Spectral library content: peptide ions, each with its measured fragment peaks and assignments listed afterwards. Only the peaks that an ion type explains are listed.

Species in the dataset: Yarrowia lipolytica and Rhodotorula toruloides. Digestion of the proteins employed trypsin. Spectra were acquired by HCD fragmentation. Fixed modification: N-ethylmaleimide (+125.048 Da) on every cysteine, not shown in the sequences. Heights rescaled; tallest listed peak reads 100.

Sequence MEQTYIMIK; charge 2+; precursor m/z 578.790
* 129.102  49 "y_1-H2O"
* 130.085  24 "y_1-NH3"
* 136.075  93 "imm(Y)"
* 147.112  49 "y_1"
* 233.094  84 "a_2"
* 261.090  66 "b_2"
* 391.237  44 "y_3"
* 439.743  27 "y_7-H2O²⁺"
* 504.321  28 "y_4"
* 667.385  31 "y_5"
* 768.434  72 "y_6"
* 878.490  22 "y_7-H2O"
* 879.469  36 "y_7-NH3"
* 896.488  100 "y_7"
* 1025.524  56 "y_8"
Conf.: almost certain

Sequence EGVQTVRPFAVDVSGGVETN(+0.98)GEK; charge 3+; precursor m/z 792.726
* 120.080  3 "imm(F)"
* 159.111  3 "int VS-CO"
* 169.060  5 "b_2-H2O"
* 187.070  9 "b_2"
* 187.106  8 "int VS"
* 268.127  5 "b_3-H2O"
* 286.139  12 "b_3"
* 333.175  11 "y_3"
* 396.186  5 "b_4-H2O"
* 497.235  5 "b_5-H2O"
* 530.256  8 "y_11-H2O²⁺"
* 543.287  10 "b_10²⁺"
* 549.250  11 "y_5"
* 592.823  5 "b_11²⁺"
* 641.336  12 "b_12-H2O²⁺"
* 650.337  33 "b_12²⁺"
* 678.292  19 "y_6"
* 734.377  4 "b_14-H2O²⁺"
* 752.407  9 "b_7-H2O"
* 770.415  9 "b_7"
* 834.380  21 "y_8"
* 881.936  16 "y_17²⁺"
* 891.404  58 "y_9"
* 931.466  16 "y_18²⁺"
* 978.435  100 "y_10"
* 981.993  33 "y_19²⁺"
* 1014.537  14 "b_9"
* 1037.512  10 "y_20-NH3²⁺"
* 1046.019  37 "y_20²⁺"
* 1067.561  15 "b_10-H2O"
* 1077.500  22 "y_11"
* 1085.572  12 "b_10"
* 1166.626  7 "b_11-H2O"
* 1184.633  9 "b_11"
* 1192.531  27 "y_12"
* 1281.651  18 "b_12-H2O"
* 1299.665  28 "b_12"
* 1398.728  7 "b_13"
Conf.: highly likely

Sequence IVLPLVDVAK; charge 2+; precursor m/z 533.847
* 129.102  2 "y_1-H2O"
* 147.113  3 "y_1"
* 183.149  3 "int LP-CO"
* 185.165  44 "a_2"
* 201.123  4 "y_2-NH3"
* 211.144  4 "int LP"
* 213.160  66 "b_2"
* 317.219  8 "y_3"
* 326.244  9 "b_3"
* 328.187  2 "int LVD"
* 371.229  33 "y_7²⁺"
* 425.241  6 "int PLVD"
* 427.771  27 "y_8²⁺"
* 432.244  4 "y_4"
* 524.305  4 "int PLVDV"
* 531.314  5 "y_5"
* 595.345  3 "int PLVDVA"
* 644.398  32 "y_6"
* 741.450  100 "y_7"
* 854.534  57 "y_8"
* 953.602  7 "y_9"
Conf.: almost certain

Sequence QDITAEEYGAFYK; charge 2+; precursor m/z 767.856
* 129.102  27 "y_1-H2O"
* 130.085  18 "y_1-NH3"
* 136.075  25 "imm(Y)"
* 147.111  37 "y_1"
* 216.097  17 "a_2"
* 226.082  28 "b_2-H2O"
* 244.091  42 "b_2"
* 357.177  34 "b_3"
* 441.196  25 "b_4-NH3"
* 457.242  24 "y_3"
* 748.368  30 "y_6"
* 758.856  100 "prec-H2O²⁺"
* 877.408  30 "y_7"
* 1006.456  48 "y_8"
* 1077.487  54 "y_9"
* 1178.532  83 "y_10"
* 1291.612  27 "y_11"
Conf.: almost certain